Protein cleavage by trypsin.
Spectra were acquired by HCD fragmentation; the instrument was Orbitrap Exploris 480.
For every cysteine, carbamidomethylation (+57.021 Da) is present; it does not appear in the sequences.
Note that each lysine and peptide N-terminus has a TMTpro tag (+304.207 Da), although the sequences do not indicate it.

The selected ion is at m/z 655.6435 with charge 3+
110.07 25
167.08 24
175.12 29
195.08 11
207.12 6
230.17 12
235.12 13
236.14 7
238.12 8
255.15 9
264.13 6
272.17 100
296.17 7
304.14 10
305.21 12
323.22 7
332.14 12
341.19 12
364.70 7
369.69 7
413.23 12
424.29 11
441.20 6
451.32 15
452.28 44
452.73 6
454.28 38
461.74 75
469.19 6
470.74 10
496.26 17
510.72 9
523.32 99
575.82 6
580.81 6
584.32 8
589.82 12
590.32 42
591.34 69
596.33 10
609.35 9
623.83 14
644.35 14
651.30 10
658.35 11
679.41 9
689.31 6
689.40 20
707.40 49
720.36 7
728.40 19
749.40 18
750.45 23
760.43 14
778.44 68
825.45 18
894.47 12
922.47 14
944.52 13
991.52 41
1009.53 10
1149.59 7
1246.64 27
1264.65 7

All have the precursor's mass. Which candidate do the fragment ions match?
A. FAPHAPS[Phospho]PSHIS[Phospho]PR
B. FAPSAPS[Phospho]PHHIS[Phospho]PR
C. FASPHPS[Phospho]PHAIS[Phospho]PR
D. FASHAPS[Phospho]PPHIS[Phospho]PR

B fits best. Matched ions (b and y): 5 for A, 7 for B, 5 for C and 5 for D.

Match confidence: very high, 99%
Identified fragments: y2 272.17, b2 523.32, y5-98 591.34, b5 778.44, b4 707.40, b1 452.28, y4-98 454.28, y1 175.12, H immonium 110.07, a5 750.45, b4-18 689.40, y6-98 728.40, y7-98 825.45, b5-18 760.43, b7-98 944.52, int PH 235.12, y7-98^2 413.23, b9-98^2 589.82, whole tag 305.21, y3-98 341.19, b10-98^2 658.35, a1 424.29, a4 679.41, y2-17 255.15, y5-98^2 296.17, y6-98^2 364.70, int PH-28 207.12, y5 689.31